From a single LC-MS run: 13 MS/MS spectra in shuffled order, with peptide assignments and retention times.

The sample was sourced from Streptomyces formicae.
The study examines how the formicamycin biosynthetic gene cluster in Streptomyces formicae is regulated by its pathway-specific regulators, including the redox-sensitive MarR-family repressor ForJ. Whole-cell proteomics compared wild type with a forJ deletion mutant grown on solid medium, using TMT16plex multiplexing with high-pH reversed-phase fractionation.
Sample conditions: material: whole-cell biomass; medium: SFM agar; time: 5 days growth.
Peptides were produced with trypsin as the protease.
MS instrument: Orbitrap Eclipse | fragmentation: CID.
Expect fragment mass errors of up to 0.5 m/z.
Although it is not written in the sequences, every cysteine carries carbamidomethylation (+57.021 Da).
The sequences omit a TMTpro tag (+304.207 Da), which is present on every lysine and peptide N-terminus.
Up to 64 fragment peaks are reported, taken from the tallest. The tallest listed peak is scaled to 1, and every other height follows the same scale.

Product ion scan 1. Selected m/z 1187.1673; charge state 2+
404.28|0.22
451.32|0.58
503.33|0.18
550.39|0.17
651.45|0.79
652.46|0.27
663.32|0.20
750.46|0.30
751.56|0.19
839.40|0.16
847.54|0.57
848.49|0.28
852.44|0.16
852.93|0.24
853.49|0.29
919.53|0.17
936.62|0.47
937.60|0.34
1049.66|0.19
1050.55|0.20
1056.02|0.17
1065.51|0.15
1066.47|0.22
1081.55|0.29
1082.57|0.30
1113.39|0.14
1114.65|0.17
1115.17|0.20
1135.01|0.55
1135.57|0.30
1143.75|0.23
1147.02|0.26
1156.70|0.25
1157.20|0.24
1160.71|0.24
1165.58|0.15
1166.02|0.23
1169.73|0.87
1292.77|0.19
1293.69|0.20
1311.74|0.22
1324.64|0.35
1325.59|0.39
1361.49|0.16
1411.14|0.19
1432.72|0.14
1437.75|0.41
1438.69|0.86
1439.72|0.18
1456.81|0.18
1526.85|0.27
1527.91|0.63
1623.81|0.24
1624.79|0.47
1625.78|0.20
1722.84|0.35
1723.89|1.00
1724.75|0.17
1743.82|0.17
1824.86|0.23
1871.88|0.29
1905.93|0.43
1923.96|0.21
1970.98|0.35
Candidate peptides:
1. VVGATDAYNELWVTVK 99%
Labelled peaks:
651.45	y3
451.32	y1
847.54	b6
936.62	y5
1437.75	b11
1324.64	b10
1722.84	b13
937.60	y5 isotope
750.46	y4
1081.55	b8
848.49	b6 isotope
1526.85	y10
652.46	y3 isotope
1160.71	y7-H2O
1623.81	b12
404.28	b1
1049.66	y6
1292.77	y8
503.33	b2
550.39	y2
919.53	y5-NH3
Retention time: 93.3 min

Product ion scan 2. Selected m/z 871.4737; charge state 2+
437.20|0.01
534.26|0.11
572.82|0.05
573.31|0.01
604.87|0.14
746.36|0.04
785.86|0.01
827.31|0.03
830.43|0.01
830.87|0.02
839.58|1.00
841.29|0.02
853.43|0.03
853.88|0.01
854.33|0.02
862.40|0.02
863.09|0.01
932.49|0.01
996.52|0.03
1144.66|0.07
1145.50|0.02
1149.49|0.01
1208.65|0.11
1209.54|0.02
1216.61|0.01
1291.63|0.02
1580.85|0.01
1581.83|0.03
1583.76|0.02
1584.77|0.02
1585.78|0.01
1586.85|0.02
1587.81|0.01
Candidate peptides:
1. NDPDRLEM(ox)K 99%
Labelled peaks:
604.87	y7²⁺
1208.65	y7
534.26	b2
1144.66	b7
572.82	b7²⁺
746.36	b4
996.52	y5
862.40	prec-H2O²⁺
1145.50	b7 isotope
1291.63	b8
1209.54	y7 isotope
Retention time: 43.1 min

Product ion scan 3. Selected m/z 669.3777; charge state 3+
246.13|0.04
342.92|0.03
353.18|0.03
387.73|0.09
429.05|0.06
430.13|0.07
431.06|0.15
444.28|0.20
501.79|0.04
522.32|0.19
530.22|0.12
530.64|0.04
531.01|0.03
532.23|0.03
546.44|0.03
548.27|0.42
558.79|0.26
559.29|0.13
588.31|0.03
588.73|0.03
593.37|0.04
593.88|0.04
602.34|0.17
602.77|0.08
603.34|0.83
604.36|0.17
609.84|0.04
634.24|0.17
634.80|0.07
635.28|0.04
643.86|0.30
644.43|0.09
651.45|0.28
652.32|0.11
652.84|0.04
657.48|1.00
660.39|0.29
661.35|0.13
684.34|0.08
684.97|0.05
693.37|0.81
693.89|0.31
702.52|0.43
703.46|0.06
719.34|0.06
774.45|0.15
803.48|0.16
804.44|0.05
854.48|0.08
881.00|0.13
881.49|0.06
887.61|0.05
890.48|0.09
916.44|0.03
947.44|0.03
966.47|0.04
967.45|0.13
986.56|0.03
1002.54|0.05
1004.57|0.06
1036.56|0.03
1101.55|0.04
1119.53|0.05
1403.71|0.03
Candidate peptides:
1. AAVDLLDGGSTVPFIAR 99%
Labelled peaks:
603.34	y5
693.37	b12-H2O²⁺
702.52	b12²⁺ or y6
643.86	b11-H2O²⁺
558.79	b9²⁺
444.28	b6²⁺
604.36	y5 isotope
602.34	b10²⁺
803.48	y7
774.45	b5
881.00	b15²⁺
530.22	b8²⁺
387.73	b5²⁺
890.48	y8
684.34	y6-H2O
1004.57	y10
887.61	b6
1002.54	b7
1119.53	y11
804.44	y7 isotope
1101.55	y11-H2O
652.84	b11²⁺
593.37	b10-H2O²⁺
246.13	y2
546.44	b3
947.44	y9
1403.71	b12
986.56	y10-H2O
916.44	b16²⁺
Retention time: 93.5 min

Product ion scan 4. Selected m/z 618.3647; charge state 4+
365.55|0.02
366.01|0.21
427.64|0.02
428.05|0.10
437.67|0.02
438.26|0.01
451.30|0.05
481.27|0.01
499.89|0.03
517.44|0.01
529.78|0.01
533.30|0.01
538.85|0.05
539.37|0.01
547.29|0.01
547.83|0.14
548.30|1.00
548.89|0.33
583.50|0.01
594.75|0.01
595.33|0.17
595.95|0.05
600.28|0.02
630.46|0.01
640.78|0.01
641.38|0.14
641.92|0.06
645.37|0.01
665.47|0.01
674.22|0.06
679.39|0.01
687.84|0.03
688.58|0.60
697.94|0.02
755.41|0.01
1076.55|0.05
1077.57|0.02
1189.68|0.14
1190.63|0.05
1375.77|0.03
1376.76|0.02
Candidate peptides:
1. VILDESDLWPDKK 99%
Labelled peaks:
548.30	y4²⁺
688.58	b9²⁺
595.33	b8²⁺
641.38	y5²⁺
1189.68	b8
1190.63	b8 isotope
1076.55	b7
538.85	b7²⁺
451.30	y1
499.89	y3²⁺
1375.77	b9
1376.76	b9 isotope
1077.57	b7 isotope
Retention time: 85.9 min

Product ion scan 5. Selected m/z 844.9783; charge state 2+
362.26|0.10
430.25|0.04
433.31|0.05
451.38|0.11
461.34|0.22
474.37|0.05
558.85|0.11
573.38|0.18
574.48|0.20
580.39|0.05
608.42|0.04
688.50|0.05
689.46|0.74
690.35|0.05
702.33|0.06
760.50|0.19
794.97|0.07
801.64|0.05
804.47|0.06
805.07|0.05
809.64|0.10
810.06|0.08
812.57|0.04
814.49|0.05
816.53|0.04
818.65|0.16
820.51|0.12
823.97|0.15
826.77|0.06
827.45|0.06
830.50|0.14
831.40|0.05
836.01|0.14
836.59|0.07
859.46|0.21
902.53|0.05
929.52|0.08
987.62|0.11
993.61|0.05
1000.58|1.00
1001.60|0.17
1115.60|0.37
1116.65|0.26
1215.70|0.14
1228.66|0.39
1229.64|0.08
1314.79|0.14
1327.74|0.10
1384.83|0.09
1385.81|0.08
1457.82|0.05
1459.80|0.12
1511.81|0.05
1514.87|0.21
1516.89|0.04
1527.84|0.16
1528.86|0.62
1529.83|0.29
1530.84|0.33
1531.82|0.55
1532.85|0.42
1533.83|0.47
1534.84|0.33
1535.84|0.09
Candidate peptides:
1. GVLDAVQEVVAER 99%
Labelled peaks:
1000.58	y9
689.46	b4
1228.66	y11
1115.60	y10
461.34	b2
1514.87	b12
859.46	b6
574.48	b3
760.50	b5
573.38	y5
1001.60	y9 isotope
1314.79	b10
836.01	prec-H2O²⁺
1215.70	b9
830.50	y7
987.62	b7
362.26	b1
1327.74	y12
1229.64	y11 isotope
929.52	y8
702.33	y6
690.35	b4 isotope
433.31	a2
474.37	y4
831.40	y7 isotope
812.57	y7-H2O
Retention time: 91.2 min

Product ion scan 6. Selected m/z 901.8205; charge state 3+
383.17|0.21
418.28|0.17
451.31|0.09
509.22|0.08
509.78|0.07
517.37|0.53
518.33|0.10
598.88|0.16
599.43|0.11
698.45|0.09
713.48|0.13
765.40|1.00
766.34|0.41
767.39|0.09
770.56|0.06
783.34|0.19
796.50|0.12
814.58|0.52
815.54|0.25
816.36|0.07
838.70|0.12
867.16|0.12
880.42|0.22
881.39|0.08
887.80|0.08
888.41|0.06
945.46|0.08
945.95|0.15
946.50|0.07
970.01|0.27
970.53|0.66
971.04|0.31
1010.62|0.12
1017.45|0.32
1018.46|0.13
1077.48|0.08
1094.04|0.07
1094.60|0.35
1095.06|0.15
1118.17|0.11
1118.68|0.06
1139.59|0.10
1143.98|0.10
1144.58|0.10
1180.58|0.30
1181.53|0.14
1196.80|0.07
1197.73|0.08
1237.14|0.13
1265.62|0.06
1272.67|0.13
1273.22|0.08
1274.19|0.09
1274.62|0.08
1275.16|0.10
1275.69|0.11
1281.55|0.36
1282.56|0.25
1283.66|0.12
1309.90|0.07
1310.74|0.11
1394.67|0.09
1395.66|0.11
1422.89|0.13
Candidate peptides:
1. LVPVTPVEGLITYHDPCYLGR 99%
Labelled peaks:
765.40	y6
970.53	b15²⁺
517.37	b2
814.58	b5
766.34	y6 isotope
1281.55	y10
1017.45	y8
1180.58	y9 or b18²⁺
1282.56	y10 isotope
815.54	b5 isotope
880.42	y7
383.17	y6²⁺
783.34	y13²⁺
418.28	b1
945.95	y16²⁺
1018.46	y8 isotope
713.48	b4
1422.89	b11
1237.14	b19²⁺
1010.62	b7
796.50	b5-H2O
1139.59	b8
518.33	b2 isotope
1143.98	y20²⁺
1394.67	y11
881.39	y7 isotope
509.22	y8²⁺
1094.04	y19²⁺
1309.90	b10
1196.80	b9
1265.62	b20²⁺
Retention time: 94.2 min

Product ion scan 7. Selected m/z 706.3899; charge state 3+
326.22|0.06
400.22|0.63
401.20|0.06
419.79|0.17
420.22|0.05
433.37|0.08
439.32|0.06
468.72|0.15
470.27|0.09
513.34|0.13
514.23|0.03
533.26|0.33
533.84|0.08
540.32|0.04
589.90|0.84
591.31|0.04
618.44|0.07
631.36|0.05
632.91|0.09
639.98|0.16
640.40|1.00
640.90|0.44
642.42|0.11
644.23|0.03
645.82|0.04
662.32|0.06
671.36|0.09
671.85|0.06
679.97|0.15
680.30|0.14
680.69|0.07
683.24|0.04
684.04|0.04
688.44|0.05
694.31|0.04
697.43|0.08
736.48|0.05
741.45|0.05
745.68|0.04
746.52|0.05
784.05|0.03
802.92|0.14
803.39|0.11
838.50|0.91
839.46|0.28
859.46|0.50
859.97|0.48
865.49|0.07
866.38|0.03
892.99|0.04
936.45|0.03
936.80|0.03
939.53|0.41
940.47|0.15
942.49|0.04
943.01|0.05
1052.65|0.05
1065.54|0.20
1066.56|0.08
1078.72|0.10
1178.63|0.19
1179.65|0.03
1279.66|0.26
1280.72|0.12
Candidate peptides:
1. NGIFEAEITPVEIPQR 99%
Labelled peaks:
640.40	b9²⁺
838.50	y7
589.90	b8²⁺
400.22	y3
859.46	b13²⁺
939.53	y8
533.26	b7²⁺
839.46	y7 isotope
1279.66	b9
1065.54	b7
1178.63	b8
419.79	y7²⁺
468.72	b6²⁺
940.47	y8 isotope
679.97	b10-H2O²⁺
802.92	b12²⁺
513.34	y4
1280.72	b9 isotope
642.42	y5
470.27	y8²⁺
1066.56	b7 isotope
865.49	b5
401.20	y3 isotope
736.48	b4
631.36	b9-H2O²⁺
741.45	y6
1052.65	y9
591.31	y10²⁺
514.23	y4 isotope
1179.65	b8 isotope
936.45	b6
866.38	b5 isotope
Retention time: 84.7 min

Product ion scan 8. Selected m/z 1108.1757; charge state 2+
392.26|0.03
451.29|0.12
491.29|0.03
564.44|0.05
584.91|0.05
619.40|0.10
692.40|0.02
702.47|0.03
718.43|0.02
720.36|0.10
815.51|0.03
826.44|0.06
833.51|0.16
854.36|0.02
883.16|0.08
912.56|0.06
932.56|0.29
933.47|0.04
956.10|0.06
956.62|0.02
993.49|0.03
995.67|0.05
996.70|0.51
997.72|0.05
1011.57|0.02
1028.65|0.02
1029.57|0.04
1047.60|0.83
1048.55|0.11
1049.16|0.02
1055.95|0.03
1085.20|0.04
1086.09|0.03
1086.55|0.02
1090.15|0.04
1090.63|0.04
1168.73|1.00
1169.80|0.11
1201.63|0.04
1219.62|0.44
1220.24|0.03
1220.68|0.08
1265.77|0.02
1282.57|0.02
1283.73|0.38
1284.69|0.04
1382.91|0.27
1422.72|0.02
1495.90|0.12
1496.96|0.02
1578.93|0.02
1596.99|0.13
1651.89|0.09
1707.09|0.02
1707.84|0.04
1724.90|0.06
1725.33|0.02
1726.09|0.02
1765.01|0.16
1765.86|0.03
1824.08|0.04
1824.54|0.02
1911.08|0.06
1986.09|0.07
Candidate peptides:
1. SVQTLVDGDKLK 99%
Labelled peaks:
1168.73	y5
1047.60	b7
996.70	y3
1219.62	b9
1283.73	y6
932.56	b6
1382.91	y7
1765.01	b11
833.51	b5
1596.99	y9
1495.90	y8
451.29	y1
1048.55	b7 isotope
1169.80	y5 isotope
619.40	b3
720.36	b4
1651.89	b10
826.44	b10²⁺
1724.90	y10
912.56	y11²⁺
564.44	y2
997.72	y3 isotope
1201.63	b9-H2O
1284.69	y6 isotope
1824.08	y11
1029.57	b7-H2O
933.47	b6 isotope
491.29	b2
815.51	b5-H2O
392.26	b1
702.47	b4-H2O
1765.86	b11 isotope
692.40	a4
1086.55	b8-H2O
1265.77	y6-H2O
1707.09	y10-H2O
1496.96	y8 isotope
1578.93	y9-H2O
Retention time: 70.7 min

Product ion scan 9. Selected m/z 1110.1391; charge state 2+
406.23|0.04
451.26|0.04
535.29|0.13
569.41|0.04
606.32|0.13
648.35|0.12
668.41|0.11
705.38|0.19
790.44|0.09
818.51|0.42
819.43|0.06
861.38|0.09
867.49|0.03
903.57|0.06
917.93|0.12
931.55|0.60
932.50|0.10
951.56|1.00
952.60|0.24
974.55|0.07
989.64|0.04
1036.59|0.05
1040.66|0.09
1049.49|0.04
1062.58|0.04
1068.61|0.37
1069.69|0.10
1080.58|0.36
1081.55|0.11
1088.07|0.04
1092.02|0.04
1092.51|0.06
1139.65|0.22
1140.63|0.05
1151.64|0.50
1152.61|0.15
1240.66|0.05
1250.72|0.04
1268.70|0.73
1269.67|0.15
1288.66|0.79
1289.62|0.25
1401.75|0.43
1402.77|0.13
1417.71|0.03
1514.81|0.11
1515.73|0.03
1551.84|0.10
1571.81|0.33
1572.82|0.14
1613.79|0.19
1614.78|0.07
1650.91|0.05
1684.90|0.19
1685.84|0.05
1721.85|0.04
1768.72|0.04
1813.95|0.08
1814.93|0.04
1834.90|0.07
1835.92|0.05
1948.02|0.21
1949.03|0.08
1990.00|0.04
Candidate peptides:
1. TELGLLHAEPGEVALIPR 99%
Labelled peaks:
951.56	y9
1288.66	y12
1268.70	b9
931.55	b6
1151.64	y11
1401.75	y13
818.51	b5
1068.61	b7
1080.58	y10
1571.81	y15
1289.62	y12 isotope
952.60	y9 isotope
1139.65	b8
1948.02	b16
705.38	b4
1684.90	y16
1152.61	y11 isotope
1269.67	b9 isotope
1572.82	y15 isotope
1402.77	y13 isotope
535.29	b2
648.35	b3
917.93	b15²⁺
1514.81	y14
1081.55	y10 isotope
668.41	y6
1551.84	b12
932.50	b6 isotope
1069.69	b7 isotope
790.44	a5
861.38	b14²⁺
1040.66	a7
1813.95	y17
1949.03	b16 isotope
1834.90	b15
974.55	b16²⁺
819.43	b5 isotope
903.57	a6
1685.84	y16 isotope
1650.91	b13
1240.66	a9
1835.92	b15 isotope
1140.63	b8 isotope
1250.72	b9-H2O
406.23	b1
569.41	y5
1721.85	b14
1062.58	y10-H2O
1814.93	y17 isotope
1515.73	y14 isotope
Retention time: 83.3 min

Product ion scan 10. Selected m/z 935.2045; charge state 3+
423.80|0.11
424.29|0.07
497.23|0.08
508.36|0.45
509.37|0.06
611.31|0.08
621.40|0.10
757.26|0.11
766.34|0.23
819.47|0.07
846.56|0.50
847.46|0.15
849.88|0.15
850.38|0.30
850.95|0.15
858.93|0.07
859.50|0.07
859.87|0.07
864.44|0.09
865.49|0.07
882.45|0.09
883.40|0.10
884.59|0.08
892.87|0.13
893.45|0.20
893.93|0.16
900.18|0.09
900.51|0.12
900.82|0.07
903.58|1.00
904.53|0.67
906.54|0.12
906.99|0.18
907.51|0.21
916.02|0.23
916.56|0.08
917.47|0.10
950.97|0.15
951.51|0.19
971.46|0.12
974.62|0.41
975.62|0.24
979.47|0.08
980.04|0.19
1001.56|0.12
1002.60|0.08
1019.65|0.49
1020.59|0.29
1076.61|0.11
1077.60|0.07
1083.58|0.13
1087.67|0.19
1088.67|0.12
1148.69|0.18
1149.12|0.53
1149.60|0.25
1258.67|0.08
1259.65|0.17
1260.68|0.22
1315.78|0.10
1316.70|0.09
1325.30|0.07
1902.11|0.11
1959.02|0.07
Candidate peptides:
1. LVSNTSIGPAANTWLAGPQLGK 99%
Labelled peaks:
903.58	y6
904.53	y6 isotope
1149.12	b20²⁺
846.56	y5
1019.65	b7
508.36	y2
974.62	y7
1020.59	b7 isotope
975.62	y7 isotope
766.34	b13²⁺
893.45	y15²⁺
951.51	b16²⁺
1087.67	y8
980.04	b17²⁺
906.99	b15-H2O²⁺ or b15-NH3²⁺
849.88	b14-H2O²⁺
847.46	y5 isotope
1083.58	b19-H2O²⁺ or b19-NH3²⁺
906.54	b6
1001.56	b7-H2O
1088.67	y8 isotope
423.80	y5²⁺
1076.61	b8
1315.78	b11
621.40	y3
1316.70	b11 isotope
864.44	y14²⁺
1077.60	b8 isotope
858.93	b14²⁺
819.47	b5
509.37	y2 isotope
Retention time: 89.6 min

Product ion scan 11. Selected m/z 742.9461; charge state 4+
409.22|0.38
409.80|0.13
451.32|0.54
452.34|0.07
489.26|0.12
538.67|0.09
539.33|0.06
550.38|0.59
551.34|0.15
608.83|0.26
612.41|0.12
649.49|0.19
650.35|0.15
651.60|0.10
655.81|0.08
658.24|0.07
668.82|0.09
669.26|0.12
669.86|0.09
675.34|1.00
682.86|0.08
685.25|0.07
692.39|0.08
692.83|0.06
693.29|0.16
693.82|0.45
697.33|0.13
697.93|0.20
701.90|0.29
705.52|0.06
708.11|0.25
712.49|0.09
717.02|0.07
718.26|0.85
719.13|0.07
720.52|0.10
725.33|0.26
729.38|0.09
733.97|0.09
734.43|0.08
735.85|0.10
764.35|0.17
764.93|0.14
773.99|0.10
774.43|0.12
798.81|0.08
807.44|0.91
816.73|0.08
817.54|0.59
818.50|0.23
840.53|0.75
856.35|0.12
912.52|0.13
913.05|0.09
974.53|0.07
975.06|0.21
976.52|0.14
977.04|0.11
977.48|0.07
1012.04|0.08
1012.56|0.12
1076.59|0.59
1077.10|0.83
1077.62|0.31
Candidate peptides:
1. KPEGIYSVIDLQAEPAVVK 99%
Labelled peaks:
1077.10	b14²⁺
817.54	y5
550.38	y2
451.32	y1
818.50	y5 isotope
975.06	y15²⁺
649.49	y3
551.34	y2 isotope
976.52	b12²⁺
912.52	b11²⁺
1012.56	b13²⁺
856.35	b10²⁺
720.52	y4
692.39	b7²⁺
798.81	b9²⁺
452.34	y1 isotope
Retention time: 88.2 min

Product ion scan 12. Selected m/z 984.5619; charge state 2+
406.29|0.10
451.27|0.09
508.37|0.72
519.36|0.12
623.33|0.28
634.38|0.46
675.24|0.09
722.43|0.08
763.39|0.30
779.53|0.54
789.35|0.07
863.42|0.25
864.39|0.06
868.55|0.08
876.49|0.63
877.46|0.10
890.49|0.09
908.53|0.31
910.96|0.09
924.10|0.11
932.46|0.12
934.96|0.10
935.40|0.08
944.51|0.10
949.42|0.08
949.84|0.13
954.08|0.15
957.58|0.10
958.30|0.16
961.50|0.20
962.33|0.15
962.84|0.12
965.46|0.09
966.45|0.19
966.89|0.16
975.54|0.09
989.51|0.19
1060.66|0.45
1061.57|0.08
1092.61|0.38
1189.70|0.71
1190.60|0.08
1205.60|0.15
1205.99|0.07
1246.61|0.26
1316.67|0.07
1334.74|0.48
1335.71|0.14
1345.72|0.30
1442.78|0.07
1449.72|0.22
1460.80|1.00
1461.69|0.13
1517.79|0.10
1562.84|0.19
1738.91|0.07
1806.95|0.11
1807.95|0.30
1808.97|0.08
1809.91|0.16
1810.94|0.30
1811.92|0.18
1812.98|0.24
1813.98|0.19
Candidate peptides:
1. TIDELLAEGVDGK 99%
Labelled peaks:
1460.80	b11
508.37	y2
1189.70	b8
876.49	b5
779.53	y5
1334.74	y10
634.38	b3
1060.66	b7
1092.61	y8
908.53	y6
763.39	b4
1345.72	b10
623.33	y3
1246.61	b9
1449.72	y11
961.50	y7-H2O
1562.84	y12
989.51	b6
962.33	y7-H2O isotope
1205.60	y9
1335.71	y10 isotope
1461.69	b11 isotope
519.36	b2
1517.79	b12
877.46	b5 isotope
406.29	b1
975.54	prec-H2O²⁺
451.27	y1
890.49	y6-H2O
1061.57	b7 isotope
722.43	y4
1190.60	b8 isotope
1316.67	y10-H2O
1442.78	b11-H2O
Retention time: 90.8 min

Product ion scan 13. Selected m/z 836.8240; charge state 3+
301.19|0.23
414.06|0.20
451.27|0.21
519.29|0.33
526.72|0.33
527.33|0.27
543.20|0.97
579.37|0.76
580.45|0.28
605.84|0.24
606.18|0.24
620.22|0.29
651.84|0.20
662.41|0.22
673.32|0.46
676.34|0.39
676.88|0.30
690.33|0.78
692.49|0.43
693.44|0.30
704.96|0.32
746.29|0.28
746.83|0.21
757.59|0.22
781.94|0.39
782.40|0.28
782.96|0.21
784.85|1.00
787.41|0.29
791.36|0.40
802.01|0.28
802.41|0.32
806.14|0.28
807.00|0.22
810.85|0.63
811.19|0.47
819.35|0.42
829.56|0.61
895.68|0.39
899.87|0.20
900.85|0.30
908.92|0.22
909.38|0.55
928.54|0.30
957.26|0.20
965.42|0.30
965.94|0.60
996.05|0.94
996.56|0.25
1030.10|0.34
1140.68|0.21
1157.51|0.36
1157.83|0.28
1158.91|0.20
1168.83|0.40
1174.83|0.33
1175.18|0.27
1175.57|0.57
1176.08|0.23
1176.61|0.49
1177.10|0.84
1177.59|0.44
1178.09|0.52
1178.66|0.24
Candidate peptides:
1. TIPHELGWLGTAVHLQK 99%
Labelled peaks:
543.20	y12³⁺
996.05	y15²⁺
579.37	y2
829.56	y4
965.94	b15²⁺
909.38	b14²⁺
692.49	y3
791.36	b12²⁺
676.34	b9²⁺
519.29	b2
704.96	b10²⁺
928.54	y5
620.22	b8²⁺
1157.83	y8
580.45	y2 isotope
757.59	y11²⁺
451.27	y1
1140.68	y8-NH3
1158.91	y8 isotope
Retention time: 83.2 min